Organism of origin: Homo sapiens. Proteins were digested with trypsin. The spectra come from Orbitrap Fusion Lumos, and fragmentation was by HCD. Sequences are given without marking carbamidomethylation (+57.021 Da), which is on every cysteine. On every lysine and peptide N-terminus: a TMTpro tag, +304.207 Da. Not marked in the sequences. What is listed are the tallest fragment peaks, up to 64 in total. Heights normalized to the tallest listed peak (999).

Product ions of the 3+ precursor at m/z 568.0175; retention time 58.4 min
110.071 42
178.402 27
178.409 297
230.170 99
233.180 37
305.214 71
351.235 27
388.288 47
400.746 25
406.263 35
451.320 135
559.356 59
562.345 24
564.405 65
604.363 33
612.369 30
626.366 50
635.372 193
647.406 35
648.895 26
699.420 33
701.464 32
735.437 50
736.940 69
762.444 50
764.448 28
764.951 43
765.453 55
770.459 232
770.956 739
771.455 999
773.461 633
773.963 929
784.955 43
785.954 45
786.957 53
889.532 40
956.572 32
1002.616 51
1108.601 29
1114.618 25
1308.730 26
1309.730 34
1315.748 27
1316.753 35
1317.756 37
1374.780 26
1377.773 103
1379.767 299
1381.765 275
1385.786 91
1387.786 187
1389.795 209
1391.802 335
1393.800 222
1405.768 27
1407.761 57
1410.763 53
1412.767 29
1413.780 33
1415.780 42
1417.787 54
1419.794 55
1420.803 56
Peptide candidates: unidentified